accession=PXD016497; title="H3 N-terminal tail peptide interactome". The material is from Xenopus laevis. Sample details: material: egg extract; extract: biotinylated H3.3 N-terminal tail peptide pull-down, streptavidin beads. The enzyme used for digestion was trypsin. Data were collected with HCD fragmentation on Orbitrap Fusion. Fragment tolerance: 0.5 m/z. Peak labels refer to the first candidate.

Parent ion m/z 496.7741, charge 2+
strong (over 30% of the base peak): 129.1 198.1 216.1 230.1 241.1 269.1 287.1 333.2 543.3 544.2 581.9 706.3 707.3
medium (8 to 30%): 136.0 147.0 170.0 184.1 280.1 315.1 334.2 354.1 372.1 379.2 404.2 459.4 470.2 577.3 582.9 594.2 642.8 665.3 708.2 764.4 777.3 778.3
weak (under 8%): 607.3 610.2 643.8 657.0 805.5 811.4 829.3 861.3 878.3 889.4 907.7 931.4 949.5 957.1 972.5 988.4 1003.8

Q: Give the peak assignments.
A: {"y1-H2O": 129.1, "Y immonium": 136.0, "y1": 147.0, "b3-H2O": 198.1, "b3": 216.1, "b4-H2O": 269.1, "b4": 287.1, "y3-H2O": 315.1, "y3": 333.2, "y6^2+": 354.1, "y9-H2O^2+": 459.4, "y5": 543.3, "y5 isotope": 544.2, "y6": 706.3, "y7": 777.3, "b9-NH3": 829.3, "y8-NH3": 861.3, "y8": 878.3}

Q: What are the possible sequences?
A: {"GGTAYPISVK": "99%"}

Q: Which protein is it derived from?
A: methylcrotonoyl-CoA carboxylase (LOC108714206, A0A8J1MYD4), residues 147 to 156 (other genes whose proteins hold it: 1).

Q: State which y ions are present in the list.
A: y1, y3, y5, y6, y7 and y8.